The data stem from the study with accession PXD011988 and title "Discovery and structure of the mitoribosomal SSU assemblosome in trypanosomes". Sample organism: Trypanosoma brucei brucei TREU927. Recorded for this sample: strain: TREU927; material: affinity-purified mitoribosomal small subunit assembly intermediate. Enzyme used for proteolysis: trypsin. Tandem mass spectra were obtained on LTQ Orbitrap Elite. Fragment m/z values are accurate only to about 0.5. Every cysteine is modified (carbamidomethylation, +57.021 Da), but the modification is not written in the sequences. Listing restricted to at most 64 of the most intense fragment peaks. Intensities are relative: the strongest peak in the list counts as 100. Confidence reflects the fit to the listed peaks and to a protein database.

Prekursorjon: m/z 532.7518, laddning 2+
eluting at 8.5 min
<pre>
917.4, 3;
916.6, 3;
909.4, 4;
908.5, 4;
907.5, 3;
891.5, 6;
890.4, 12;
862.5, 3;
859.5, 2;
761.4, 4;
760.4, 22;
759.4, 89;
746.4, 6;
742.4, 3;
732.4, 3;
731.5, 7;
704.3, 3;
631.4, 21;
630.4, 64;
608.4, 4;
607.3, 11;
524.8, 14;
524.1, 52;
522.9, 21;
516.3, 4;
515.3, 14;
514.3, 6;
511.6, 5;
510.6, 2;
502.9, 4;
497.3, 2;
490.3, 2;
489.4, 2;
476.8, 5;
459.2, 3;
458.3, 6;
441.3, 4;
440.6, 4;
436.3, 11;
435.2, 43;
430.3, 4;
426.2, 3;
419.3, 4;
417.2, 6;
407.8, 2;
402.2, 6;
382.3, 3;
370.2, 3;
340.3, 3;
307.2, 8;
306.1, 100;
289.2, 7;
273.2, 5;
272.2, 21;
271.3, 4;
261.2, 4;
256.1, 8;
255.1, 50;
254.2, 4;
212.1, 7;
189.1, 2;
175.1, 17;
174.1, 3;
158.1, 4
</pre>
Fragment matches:
* 306.1 = y2
* 759.4 = b7
* 630.4 = b6
* 524.1 = precursor-H2O^2+
* 435.2 = y3
* 760.4 = b7 iso1
* 631.4 = b6 iso1
* 175.1 = y1
* 515.3 = b5
* 890.4 = b8
* 436.3 = y3 iso1
* 607.3 = y5
* 289.2 = y2-NH3
* 417.2 = y3-H2O
* 891.5 = b8 iso1
* 458.3 = b4
* 746.4 = y6-NH3
* 516.3 = b5 iso1
* 441.3 = b4-NH3
* 608.4 = y5 iso1
* 158.1 = y1-NH3
* 742.4 = b7-NH3
* 859.5 = y7-NH3
* 189.1 = b2
* 497.3 = b5-H2O
Leading candidate: MGLRGDEMR - 99%
Mods: none | Monoisotopic mass: 1063.4903 Da | Matched intensity: 68% | Backbone bonds with an ion: 6 of 8 | Taxon: Trypanosoma brucei | Residues whose order the peaks leave open: M1-G2, L3-R4